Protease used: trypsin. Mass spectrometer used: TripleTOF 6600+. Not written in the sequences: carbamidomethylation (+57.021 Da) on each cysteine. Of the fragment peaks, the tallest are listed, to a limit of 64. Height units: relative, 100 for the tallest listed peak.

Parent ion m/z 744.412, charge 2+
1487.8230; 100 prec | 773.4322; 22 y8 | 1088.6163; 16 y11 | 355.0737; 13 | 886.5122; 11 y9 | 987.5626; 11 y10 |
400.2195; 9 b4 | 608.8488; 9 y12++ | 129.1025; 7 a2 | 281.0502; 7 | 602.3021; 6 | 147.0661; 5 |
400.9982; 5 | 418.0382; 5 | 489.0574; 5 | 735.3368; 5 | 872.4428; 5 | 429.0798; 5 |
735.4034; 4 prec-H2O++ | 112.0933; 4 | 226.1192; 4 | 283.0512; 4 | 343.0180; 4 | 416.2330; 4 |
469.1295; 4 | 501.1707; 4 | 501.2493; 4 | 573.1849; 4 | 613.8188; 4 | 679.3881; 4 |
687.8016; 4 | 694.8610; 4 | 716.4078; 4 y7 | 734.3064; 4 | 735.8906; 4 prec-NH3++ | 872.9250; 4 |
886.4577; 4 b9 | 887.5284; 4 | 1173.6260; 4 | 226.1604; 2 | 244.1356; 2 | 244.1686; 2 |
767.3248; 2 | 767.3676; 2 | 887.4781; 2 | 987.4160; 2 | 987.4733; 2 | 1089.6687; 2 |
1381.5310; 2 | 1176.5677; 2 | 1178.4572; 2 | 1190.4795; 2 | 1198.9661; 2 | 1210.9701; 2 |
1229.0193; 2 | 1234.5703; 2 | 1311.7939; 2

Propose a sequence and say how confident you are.
VGDKTTIGNSIVGAR (prob. 0.99)

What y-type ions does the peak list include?
y7, y8, y9, y10, y11 and y12.

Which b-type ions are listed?
b4 and b9.

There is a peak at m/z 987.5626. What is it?
Peak m/z 987.5626 -> y10: the last 10 residues (TIGNSIVGAR), charge 1+.